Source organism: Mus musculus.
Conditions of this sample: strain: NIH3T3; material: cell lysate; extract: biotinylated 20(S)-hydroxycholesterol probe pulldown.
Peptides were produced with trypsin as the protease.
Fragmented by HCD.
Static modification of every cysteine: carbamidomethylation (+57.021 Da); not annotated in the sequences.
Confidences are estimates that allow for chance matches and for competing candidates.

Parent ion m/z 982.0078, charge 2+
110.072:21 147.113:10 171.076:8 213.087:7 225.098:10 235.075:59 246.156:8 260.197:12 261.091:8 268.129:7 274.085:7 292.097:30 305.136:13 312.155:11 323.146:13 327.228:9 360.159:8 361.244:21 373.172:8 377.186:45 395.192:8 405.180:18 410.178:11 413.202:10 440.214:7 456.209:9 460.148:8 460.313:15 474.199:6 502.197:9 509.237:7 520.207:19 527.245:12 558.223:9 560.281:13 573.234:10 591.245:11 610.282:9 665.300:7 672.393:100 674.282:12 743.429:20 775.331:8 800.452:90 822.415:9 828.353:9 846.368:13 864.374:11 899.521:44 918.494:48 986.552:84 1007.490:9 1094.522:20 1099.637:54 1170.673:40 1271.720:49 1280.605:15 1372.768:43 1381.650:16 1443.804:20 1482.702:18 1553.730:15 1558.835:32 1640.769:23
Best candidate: M[Oxidation]SGIDATTALSVGAPDVTLK
Match confidence: very strong
Close rivals: none
Modified residues: oxidation on M1
Residues whose order the peaks leave open: M1-S2, P15-D16
Assigned peaks:
110.072 21 none
147.113 10 y1
171.076 8 b2-CH4SO
213.087 7 int PD
225.098 10 none
235.075 59 b2
246.156 8 none
260.197 12 y2
261.091 8 none
268.129 7 none
274.085 7 b3-H2O
292.097 30 b3
305.136 13 none
312.155 11 int PDV
323.146 13 none
327.228 9 none
360.159 8 none
361.244 21 y3
373.172 8 int SGID
377.186 45 a4
395.192 8 none
405.180 18 b4
410.178 11 none
413.202 10 int PDVT
440.214 7 none
456.209 9 b5-CH4SO
460.148 8 none
460.313 15 y4
474.199 6 none
502.197 9 b5-H2O
509.237 7 none
520.207 19 b5
527.245 12 b6-CH4SO
558.223 9 none
560.281 13 none
573.234 10 b6-H2O
591.245 11 b6
610.282 9 none
665.300 7 none
672.393 100 y6
674.282 12 b7-H2O
743.429 20 y7
775.331 8 b8-H2O
800.452 90 y8
822.415 9 none
828.353 9 none
846.368 13 b9-H2O
864.374 11 b9
899.521 44 y9
918.494 48 none
986.552 84 y10
1007.490 9 none
1094.522 20 none
1099.637 54 y11
1170.673 40 y12
1271.720 49 y13
1280.605 15 none
1372.768 43 y14
1381.650 16 none
1443.804 20 y15
1482.702 18 none
1553.730 15 none
1558.835 32 y16
1640.769 23 none